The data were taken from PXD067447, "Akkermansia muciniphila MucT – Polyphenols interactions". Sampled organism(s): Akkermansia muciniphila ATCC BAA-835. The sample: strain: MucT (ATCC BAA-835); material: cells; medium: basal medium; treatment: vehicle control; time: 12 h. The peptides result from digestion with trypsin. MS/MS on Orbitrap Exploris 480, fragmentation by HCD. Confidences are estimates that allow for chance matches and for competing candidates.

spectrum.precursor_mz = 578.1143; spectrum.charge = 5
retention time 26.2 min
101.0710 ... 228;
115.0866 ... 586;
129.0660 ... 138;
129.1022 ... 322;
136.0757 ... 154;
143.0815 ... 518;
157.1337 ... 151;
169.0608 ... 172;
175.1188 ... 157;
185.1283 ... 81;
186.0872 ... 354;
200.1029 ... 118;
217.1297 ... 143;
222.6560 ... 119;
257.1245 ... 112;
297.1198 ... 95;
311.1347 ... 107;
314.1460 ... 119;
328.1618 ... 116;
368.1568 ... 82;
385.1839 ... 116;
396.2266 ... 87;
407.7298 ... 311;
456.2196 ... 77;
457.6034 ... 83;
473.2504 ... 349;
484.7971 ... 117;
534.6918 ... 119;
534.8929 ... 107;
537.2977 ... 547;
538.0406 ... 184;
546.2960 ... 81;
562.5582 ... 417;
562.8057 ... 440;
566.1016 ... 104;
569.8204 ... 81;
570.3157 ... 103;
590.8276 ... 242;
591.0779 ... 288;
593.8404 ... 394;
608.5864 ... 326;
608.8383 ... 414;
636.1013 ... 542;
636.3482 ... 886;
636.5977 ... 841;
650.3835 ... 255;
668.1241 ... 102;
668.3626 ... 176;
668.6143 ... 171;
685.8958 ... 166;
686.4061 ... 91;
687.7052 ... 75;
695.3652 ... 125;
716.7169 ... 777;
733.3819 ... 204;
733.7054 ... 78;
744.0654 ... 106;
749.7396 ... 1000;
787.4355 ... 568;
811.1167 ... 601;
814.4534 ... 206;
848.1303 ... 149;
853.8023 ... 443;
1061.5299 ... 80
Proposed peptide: AAGQQAIVSNREAGYALIKMPSGEIRR
Chance of being right: 0.99
Mods: none | Calculated mass: 2885.5294 Da | Precursor error: +2.0 ppm | Intensity explained: 55% | Bond coverage: 16 of 26 | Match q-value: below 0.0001 | From protein: Large ribosomal subunit protein uL2 (rplB, B2UMT7) | Location: 157-183 | Species: Akkermansia muciniphila | Order not shown by the fragments: N10-Y15, P21-E24, I25-R26
Assignments: 101.0710 Q immonium, 115.0866 a2, 129.0660 internal AG, 136.0757 Y immonium, 143.0815 b2, 157.1337 internal AI-CO, 175.1188 y1, 185.1283 internal AI, 186.0872 internal GQ, 200.1029 b3, 222.6560 y3^2, 257.1245 internal QQ, 311.1347 b4-NH3, 314.1460 internal GQQ, 328.1618 b4, 385.1839 internal AGQQ, 396.2266 y10^3, 407.7298 y7^2, 456.2196 b5, 457.6034 y12^3, 473.2504 y8^2, 537.2977 y9^2, 593.8404 y10^2, 650.3835 y11^2, 685.8958 y12^2, 687.7052 y18^3, 716.7169 y19^3, 749.7396 y20^3, 787.4355 y21^3, 811.1167 y22^3, 814.4534 y7, 853.8023 y23^3